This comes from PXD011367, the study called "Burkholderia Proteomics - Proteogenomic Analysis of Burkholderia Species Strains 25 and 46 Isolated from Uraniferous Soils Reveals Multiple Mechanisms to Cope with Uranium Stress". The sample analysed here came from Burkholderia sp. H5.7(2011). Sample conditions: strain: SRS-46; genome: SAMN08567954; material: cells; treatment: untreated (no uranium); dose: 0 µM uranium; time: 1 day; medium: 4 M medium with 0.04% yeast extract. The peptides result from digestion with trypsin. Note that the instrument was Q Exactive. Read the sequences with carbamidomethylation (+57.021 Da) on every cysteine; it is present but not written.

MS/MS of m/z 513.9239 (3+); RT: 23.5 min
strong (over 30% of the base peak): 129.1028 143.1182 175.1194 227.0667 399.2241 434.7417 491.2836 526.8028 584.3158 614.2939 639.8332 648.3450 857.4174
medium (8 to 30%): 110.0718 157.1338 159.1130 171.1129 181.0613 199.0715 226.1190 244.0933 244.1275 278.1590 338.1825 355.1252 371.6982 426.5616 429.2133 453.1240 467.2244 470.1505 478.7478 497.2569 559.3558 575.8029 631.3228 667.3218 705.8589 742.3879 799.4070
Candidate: DEQDALALESHRR
Probability correct: 85%
Close rivals: EDQDALALESHRR, 15%
The order of two neighbouring residues is in doubt.
Calculated mass: 1538.7437 Da; Mass error: +4.0 ppm; Bonds covered: 8 of 12; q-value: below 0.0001; Measured neutral mass: 1538.750 Da; Residues whose order the peaks leave open: D1-E2, L8-E9, S10-R12
Annotated peaks (top candidate): 110.0718 (Imm-H), 175.1194 (y1), 227.0667 (b2-H2O), 244.0933 (internal QD), 278.1590 (y4++), 355.1252 (b3-H2O), 399.2241 (y6++), 434.7417 (y7++), 467.2244 (internal LESH), 470.1505 (b4-H2O), 491.2836 (y8++), 526.8028 (y9++), 575.8029 (y10-NH3++), 584.3158 (y10++), 639.8332 (y11-NH3++), 648.3450 (y11++), 667.3218 (y5-NH3)